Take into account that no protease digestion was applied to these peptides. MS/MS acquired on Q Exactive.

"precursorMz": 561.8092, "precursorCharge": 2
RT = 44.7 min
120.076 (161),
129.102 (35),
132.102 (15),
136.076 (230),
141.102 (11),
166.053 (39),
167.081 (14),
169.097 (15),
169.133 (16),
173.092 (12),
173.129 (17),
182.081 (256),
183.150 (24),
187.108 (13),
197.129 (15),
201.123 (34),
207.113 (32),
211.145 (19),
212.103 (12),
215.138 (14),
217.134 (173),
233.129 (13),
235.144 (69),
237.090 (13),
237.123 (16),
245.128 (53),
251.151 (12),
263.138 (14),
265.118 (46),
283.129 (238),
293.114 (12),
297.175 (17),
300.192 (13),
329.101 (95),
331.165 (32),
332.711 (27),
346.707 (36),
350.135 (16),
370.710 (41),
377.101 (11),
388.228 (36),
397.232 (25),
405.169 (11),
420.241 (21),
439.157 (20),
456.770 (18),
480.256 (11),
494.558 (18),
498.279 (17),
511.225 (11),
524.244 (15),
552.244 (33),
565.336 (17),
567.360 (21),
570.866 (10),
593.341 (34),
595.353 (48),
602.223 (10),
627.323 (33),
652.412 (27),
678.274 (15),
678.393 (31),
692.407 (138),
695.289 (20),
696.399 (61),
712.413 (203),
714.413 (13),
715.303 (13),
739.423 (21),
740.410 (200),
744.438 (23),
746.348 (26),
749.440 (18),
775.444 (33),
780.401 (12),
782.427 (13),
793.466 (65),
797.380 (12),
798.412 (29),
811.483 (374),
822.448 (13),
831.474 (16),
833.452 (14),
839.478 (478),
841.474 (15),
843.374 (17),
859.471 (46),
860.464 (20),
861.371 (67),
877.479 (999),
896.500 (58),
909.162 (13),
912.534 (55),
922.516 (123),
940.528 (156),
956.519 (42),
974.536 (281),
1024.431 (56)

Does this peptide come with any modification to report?
No reportable modification.

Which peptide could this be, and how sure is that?
EPFPRLHNL
Assignment confidence: 0.90

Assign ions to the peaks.
b7 = 877.479 | a6 = 712.413 | b6 = 740.410 | y7 = 896.500 | b7-H2O = 859.471 | b6^2 = 370.710 | b5 = 627.323 | y6 = 749.440 | y1 = 132.102
Likely co-fragmented peptide: FPPREIVTY, charge 2, m/z 561.31; its peaks: y1 = 182.081 | b2 = 245.128 | y2 = 283.129 | b4 = 498.279 | b7 = 839.478 | b8 = 940.528 | y8 = 974.536